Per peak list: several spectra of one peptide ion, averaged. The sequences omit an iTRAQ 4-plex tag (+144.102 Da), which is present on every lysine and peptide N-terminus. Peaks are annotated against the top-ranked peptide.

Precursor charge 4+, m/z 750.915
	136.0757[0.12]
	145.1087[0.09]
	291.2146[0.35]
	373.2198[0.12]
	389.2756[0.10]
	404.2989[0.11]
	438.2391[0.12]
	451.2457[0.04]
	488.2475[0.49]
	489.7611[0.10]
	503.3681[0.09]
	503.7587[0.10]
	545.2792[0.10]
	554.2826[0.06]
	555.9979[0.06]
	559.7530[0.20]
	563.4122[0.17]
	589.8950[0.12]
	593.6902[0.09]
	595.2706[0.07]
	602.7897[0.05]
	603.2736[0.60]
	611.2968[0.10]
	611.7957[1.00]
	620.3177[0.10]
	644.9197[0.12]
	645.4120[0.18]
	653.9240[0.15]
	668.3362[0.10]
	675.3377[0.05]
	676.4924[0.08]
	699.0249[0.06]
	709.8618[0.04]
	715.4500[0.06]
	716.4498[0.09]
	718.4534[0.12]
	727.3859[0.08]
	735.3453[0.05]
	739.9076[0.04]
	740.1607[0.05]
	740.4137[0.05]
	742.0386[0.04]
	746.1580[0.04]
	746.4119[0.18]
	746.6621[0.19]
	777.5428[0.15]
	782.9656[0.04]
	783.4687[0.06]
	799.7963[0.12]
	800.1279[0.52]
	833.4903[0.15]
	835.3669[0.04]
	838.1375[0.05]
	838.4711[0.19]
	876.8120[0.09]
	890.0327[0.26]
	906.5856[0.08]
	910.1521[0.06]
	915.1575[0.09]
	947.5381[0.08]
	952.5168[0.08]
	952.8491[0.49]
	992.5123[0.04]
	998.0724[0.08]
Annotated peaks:
291.2146,y1
563.4122,y2
676.4924,y3
777.5428,y4
389.2756,y4²⁺
906.5856,y5
589.8950,y6²⁺
653.9240,y7²⁺
782.9656,y9²⁺
833.4903,y10²⁺
555.9979,y10³⁺
890.0327,y11²⁺
593.6902,y11³⁺
947.5381,y12²⁺
998.0724,y13²⁺
800.1279,y15³⁺
838.4711,y16³⁺
876.8120,y17³⁺
915.1575,y18³⁺
373.2198,b2
488.2475,b3
603.2736,b4
438.2391,b5²⁺
503.7587,b6²⁺
554.2826,b7²⁺
611.7957,b8²⁺
668.3362,b9²⁺
699.0249,b14³⁺
742.0386,b15³⁺
644.9197,y7-H2O²⁺
645.4120,y7-NH3²⁺
545.2792,b7-H2O²⁺
602.7897,b8-H2O²⁺
709.8618,b10-H2O²⁺
746.4119,prec-H2O⁴⁺
746.6621,prec-NH3⁴⁺
620.3177,internal-DKMT
145.1087,whole tag
783.4687,y9²⁺ M+1
Likeliest peptide: IDDDKMTDLTEEQKETLKK
Reliability: 0.99
Calculated mass: 2999.6306 Da
Matched intensity: 74%
Bond coverage: 17 of 18
Order not fixed by the main ion series: none

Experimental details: Origin (species): Plasmodium falciparum. Acquired with HCD fragmentation.